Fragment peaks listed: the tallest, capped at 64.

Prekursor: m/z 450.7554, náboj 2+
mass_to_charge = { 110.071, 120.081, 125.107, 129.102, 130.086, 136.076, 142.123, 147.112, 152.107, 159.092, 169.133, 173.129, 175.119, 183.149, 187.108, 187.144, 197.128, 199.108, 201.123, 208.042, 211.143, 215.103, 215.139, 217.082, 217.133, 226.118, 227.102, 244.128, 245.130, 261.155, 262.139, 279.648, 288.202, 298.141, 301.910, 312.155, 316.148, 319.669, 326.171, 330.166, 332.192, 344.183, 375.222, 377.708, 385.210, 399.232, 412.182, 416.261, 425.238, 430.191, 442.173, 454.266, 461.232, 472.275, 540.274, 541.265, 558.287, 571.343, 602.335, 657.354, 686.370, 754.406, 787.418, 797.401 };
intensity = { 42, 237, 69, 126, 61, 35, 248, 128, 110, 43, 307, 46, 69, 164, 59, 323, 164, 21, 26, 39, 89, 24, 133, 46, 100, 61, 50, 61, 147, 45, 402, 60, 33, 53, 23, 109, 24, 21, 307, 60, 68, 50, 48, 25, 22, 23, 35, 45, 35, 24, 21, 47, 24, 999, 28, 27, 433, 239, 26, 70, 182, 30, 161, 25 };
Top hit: LTDVPIDK - high, 99%
PTMs: none; Molecular formula: C40H69N9O14; Calculated monoisotopic mass: 899.4964 Da; Precursor error: -0.2 ppm; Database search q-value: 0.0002; Precursor neutral mass: 899.496 Da
Matched peaks:
- y4, 472.275
- y2, 262.139
- a2, 187.144
- internal PID, 326.171
- y5, 571.343
- y6, 686.370
- b2-H2O, 197.128
- internal PI-CO, 183.149
- y7, 787.418
- b2, 215.139
- y1, 147.112
- y1-H2O, 129.102
- b3-H2O, 312.155
- internal PI, 211.143
- y1-NH3, 130.086
- y2-H2O, 244.128
- b3, 330.166
- internal DV-CO, 187.108
- internal TDV-H2O, 298.141
- y3, 375.222
- y4-H2O, 454.266
- internal TD, 217.082
- internal DVPI, 425.238
- internal TDV, 316.148
- internal DV, 215.103
- y7-H2O^2+, 385.210

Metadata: Protein digestion was performed with trypsin. Instrument: Q Exactive; fragmentation: HCD.